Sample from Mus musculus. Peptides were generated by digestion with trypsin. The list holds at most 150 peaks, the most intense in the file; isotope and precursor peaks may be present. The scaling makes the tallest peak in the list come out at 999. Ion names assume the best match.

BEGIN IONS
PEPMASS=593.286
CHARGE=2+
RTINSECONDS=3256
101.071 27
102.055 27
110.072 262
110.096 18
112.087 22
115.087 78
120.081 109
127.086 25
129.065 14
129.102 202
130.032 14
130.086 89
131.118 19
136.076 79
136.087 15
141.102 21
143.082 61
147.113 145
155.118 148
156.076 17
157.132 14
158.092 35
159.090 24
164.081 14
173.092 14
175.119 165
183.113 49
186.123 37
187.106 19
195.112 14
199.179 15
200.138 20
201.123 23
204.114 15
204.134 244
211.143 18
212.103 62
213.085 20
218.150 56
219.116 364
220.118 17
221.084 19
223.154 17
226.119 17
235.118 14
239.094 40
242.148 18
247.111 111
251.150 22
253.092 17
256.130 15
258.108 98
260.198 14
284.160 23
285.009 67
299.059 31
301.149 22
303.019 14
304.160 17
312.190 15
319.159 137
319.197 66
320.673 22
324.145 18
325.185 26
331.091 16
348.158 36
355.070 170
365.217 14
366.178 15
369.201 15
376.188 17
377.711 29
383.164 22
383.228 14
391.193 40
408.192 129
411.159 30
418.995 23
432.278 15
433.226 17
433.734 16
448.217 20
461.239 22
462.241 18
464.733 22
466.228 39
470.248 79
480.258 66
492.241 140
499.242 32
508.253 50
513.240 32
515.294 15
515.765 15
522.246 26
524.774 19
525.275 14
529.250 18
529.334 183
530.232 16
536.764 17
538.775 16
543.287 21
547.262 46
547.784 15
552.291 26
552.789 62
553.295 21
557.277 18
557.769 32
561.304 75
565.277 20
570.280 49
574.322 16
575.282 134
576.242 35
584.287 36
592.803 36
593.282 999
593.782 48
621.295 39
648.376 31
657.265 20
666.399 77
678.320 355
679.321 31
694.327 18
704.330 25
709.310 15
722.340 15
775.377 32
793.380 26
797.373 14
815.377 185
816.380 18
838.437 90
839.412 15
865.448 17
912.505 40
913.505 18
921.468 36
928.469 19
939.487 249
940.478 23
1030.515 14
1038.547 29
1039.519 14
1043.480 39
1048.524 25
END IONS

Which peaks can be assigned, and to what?
102.055 (immonium E) | 110.072 (immonium H) | 112.087 (immonium R-NH3) | 115.087 (a2) | 143.082 (b2) | 158.092 (y1-NH3) | 159.090 (immonium W) | 175.119 (y1) | 258.108 (b3) | 304.160 (y2) | 366.178 (int S(fo)LH) | 391.193 (y3) | 408.192 (y6++) | 464.733 (y7++) | 480.258 (a5) | 492.241 (y4) | 508.253 (b5) | 513.240 (y8-H2O++) | 522.246 (y8++) | 557.769 (y9++) | 584.287 (parent-H2O++) | 593.282 (parent++) | 593.782 (parent++ 13C) | 678.320 (y5) | 679.321 (y5 13C) | 694.327 (b6) | 797.373 (y6-H2O) | 815.377 (y6) | 816.380 (y6 13C) | 928.469 (y7) | 1043.480 (y8)

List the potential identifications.
* AAS(fo)LHWTSER | 0.90

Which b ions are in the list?
b2, b3, b5 and b6.